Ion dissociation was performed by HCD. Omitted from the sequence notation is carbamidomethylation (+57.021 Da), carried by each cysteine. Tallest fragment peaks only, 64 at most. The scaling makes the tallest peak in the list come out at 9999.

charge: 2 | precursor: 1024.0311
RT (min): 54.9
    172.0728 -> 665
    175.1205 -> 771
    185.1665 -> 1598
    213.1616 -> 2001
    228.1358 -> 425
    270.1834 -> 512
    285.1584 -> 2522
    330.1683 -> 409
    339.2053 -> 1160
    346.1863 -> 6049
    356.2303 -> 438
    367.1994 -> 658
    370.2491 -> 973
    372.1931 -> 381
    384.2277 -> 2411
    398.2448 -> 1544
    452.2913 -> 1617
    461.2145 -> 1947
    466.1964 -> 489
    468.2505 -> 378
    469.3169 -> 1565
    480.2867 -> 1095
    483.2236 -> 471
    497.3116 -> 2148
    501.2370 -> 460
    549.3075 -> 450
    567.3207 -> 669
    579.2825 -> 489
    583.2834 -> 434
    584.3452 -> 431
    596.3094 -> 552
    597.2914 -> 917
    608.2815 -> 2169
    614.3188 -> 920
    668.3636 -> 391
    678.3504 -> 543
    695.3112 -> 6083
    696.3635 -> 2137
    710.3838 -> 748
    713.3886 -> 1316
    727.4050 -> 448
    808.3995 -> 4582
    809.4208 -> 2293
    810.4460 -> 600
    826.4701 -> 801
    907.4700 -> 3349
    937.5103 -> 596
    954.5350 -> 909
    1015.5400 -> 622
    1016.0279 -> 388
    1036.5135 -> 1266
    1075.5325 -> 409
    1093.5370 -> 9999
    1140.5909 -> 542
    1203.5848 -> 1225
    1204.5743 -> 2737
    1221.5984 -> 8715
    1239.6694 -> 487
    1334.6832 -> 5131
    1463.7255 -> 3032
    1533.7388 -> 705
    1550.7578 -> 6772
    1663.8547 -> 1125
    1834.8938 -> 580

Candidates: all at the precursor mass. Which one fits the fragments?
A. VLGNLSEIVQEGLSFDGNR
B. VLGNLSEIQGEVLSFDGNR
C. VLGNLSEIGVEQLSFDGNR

B
Matched b and y ions per candidate: 20 for A, 25 for B and 20 for C.

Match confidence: 0.99
Identified fragments:
172.0728  int(GN)
175.1205  y1
185.1665  a2
213.1616  b2
228.1358  int(NL)
270.1834  b3
285.1584  int(LGN)
330.1683  int(LSE)
346.1863  y3
356.2303  a4
367.1994  b4-NH3
372.1931  int(GNLS)
384.2277  b4
398.2448  int(LGNL)
461.2145  y4
469.3169  a5
480.2867  b5-NH3
497.3116  b5
567.3207  b6-NH3
584.3452  b6
608.2815  y5
695.3112  y6
696.3635  b7-NH3
713.3886  b7
808.3995  y7
826.4701  b8
907.4700  y8
937.5103  b9-NH3
954.5350  b9
1036.5135  y9
1075.5325  y10-H2O
1093.5370  y10
1140.5909  b11
1203.5848  y11-H2O
1204.5743  y11-NH3
1221.5984  y11
1239.6694  b12
1334.6832  y12
1463.7255  y13
1533.7388  y14-NH3
1550.7578  y14
1663.8547  y15
1834.8938  y17